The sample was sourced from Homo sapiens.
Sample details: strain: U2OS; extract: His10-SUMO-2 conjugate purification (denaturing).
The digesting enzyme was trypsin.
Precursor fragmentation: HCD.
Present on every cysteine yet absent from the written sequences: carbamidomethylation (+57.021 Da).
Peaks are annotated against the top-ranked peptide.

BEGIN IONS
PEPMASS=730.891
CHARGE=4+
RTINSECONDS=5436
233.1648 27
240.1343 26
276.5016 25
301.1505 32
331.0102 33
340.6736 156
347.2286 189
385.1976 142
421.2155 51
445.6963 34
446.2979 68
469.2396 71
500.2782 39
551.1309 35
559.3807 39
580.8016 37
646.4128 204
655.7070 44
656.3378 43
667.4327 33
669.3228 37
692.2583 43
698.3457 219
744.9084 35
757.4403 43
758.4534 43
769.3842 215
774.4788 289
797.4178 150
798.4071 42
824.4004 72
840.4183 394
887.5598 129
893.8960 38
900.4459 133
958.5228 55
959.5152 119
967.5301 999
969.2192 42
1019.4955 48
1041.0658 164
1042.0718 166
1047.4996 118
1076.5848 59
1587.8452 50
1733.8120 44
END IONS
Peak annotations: PAA internal at 240.1343, b2 at 301.1505, b7-H2O²⁺ at 340.6736, y3 at 347.2286, b8²⁺ at 385.1976, y4 at 446.2979, b4 at 469.2396, y5 at 559.3807, y6 at 646.4128, b7 at 698.3457, y7-NH3 at 757.4403, b8 at 769.3842, y7 at 774.4788, b9 at 840.4183, y8 at 887.5598, y17-H2O²⁺ at 958.5228, y17²⁺ at 967.5301, y18²⁺ at 1041.0658, y19²⁺ at 1076.5848
Possible identities:
* (carb)-KEPAASAAAFPSQRTSWGFLQSLVSIK	90%
PTMs: carbamylation on the N-terminus
Monoisotopic mass: 2919.5243 Da
Intensity explained: 69%
Backbone bonds with an ion: 12 of 26
Source protein: Zinc finger protein 281 (ZNF281, Q9Y2X9)
Precursor neutral mass: 2919.535 Da